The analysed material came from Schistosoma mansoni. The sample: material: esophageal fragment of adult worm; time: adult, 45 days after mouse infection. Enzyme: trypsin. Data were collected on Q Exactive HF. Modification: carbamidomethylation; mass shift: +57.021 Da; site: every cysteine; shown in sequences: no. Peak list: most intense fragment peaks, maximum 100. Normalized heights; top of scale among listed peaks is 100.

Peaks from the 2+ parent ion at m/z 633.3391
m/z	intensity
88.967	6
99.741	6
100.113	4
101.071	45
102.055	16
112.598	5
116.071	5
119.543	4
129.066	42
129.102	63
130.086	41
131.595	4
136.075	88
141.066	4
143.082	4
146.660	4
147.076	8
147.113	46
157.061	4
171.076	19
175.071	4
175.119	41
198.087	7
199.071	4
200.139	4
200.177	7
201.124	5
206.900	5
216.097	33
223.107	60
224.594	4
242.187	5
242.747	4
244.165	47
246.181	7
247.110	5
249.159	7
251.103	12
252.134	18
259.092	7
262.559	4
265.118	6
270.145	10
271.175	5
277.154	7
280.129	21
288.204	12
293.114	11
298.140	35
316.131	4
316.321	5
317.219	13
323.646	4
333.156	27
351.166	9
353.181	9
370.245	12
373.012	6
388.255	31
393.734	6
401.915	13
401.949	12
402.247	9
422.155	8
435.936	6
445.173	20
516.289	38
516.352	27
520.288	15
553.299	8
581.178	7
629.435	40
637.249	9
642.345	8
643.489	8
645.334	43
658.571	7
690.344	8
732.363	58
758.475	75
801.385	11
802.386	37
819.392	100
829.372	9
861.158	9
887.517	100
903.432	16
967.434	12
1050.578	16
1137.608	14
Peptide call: GASYEEIKAAVK (0.99)
Modified residues: none | Calculated mass: 1264.6663 Da | Explained intensity: 44% | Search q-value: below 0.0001
Peak identities: 101.071 a2; 102.055 immonium E; 129.066 b2; 129.102 y1-H2O; 130.086 y1-NH3; 136.075 immonium Y; 147.113 y1; 198.087 b3-H2O; 216.097 b3; 246.181 y2; 271.175 internal KAA; 317.219 y3; 370.245 y4-H2O; 388.255 y4; 422.155 internal YEE; 516.352 y5; 629.435 y6; 637.249 b6; 758.475 y7; 887.517 y8; 1050.578 y9; 1137.608 y10